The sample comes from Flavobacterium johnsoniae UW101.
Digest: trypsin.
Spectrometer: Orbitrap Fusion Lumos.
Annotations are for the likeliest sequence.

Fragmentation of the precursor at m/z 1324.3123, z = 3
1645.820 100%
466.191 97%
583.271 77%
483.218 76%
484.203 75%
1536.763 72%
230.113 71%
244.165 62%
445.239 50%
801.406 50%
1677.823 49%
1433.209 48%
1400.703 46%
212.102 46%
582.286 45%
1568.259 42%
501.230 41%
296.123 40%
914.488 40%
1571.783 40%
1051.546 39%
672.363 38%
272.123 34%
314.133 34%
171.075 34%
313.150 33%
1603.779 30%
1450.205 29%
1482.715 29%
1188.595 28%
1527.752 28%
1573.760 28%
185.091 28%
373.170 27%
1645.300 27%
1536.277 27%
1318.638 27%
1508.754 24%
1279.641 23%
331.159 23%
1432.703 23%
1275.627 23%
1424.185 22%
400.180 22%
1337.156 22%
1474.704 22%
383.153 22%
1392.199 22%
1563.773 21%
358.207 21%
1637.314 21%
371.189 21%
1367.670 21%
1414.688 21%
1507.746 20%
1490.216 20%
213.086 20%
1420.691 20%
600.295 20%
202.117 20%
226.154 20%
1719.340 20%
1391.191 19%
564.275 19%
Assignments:
- 244.165: y2 +PK
- 358.207: y3 +N
- 445.239: y4 +S
- 672.363: y6 +NI
- 801.406: y7 +E
- 914.488: y8 +I
- 1051.546: y9 +H
- 1188.595: y10 +H
- 1275.627: y11 +S
- 1432.703: y25++
- 1490.216: y26++ +D
- 1568.259: y28++ +GV
- 1603.779: y29++ +A
- 230.113: b2 +QT
- 331.159: b3 +T
- 226.154: y2-H2O
- 1677.823: y15-H2O
- 1400.703: y25-CH4SO++
- 1424.185: y25-NH3++
- 1571.783: y29-CH4SO++
- 212.102: b2-H2O
- 213.086: b2-NH3
- 313.150: b3-H2O
- 314.133: b3-NH3
- 400.180: b4-H2O
- 501.230: b5-H2O
- 600.295: b6-H2O
- 202.117: a2
- 1318.638: precursor-NH3+++
- 272.123: int GVD
- 1433.209: y25++ iso1
Best candidate: QTTSTVFAGVDSGFNHLIRPM[+15.9949]LYGSSHHIENISNPK
P(correct): 0.90
Mods: oxidation on M21
Monoisotopic mass: 3969.9432 Da
Matched intensity: 48%
Cleavages seen: 15 of 35
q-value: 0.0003
Source protein: Diaminopimelate decarboxylase (lysA, A5FHY9)
Location: 280-315
Precursor neutral mass: 3969.915 Da